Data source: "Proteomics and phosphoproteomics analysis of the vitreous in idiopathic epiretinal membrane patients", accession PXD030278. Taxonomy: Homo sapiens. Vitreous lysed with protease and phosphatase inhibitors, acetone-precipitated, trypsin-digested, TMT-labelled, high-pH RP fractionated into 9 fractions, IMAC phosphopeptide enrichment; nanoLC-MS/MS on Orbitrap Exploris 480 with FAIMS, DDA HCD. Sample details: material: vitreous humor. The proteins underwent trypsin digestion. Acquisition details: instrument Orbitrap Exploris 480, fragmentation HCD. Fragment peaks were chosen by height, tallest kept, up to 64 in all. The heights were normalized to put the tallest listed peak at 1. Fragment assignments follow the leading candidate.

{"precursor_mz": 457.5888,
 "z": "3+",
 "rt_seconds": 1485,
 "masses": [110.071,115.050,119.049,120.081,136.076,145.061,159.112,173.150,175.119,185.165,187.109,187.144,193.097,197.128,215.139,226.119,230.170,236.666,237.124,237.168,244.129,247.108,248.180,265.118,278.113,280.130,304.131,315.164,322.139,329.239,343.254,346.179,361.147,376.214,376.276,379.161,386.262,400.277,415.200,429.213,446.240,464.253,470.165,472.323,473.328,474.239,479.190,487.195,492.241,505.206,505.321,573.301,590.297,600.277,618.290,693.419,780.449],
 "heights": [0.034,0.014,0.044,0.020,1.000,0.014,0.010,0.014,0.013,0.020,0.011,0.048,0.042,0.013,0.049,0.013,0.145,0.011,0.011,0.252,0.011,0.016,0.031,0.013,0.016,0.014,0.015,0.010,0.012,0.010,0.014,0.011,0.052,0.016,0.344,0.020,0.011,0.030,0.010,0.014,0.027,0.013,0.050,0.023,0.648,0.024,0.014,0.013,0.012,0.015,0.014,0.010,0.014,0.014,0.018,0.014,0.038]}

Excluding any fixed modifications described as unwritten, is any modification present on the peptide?
Yes. Mods: a TMT 6/10/11-plex tag on K11.

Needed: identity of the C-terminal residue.
Lysine, K.

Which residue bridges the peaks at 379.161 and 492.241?
It works out to 113.080, which fits leucine or isoleucine (L/I) (residue mass 113.084).

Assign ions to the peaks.
y1 +K[TMT6plex] at 376.276, y2 +P at 473.328, y2++ at 237.168, y4 +GY at 693.419, y5 +S at 780.449, b2 +GG at 115.050, b3 +Y at 278.113, b4 +T at 379.161, b5 +L at 492.241, b4-H2O at 361.147, b5-H2O at 474.239, b6-H2O at 573.301, a5 at 464.253, internal SG at 145.061, internal VS-CO at 159.112, internal VS at 187.109, internal TL-CO at 187.144, internal TL-H2O at 197.128, internal TL at 215.139, internal VSG-H2O at 226.119, internal YT-CO at 237.124, internal VSG at 244.129, internal YT-H2O at 247.108, internal YT at 265.118, internal GYT-H2O at 304.131, internal GYT at 322.139, immonium Y at 136.076, whole tag at 230.170

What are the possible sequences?
* GGYTLVSGYPK[TMT6plex] [99%]

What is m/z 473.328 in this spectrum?
The peak at m/z 473.328 belongs to y2, i.e. the last 2 residues (PK), charge 1+.

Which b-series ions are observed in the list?
b2, b3, b4 and b5.

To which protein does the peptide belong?
Hemopexin (HPX, P02790), residues 333 to 343.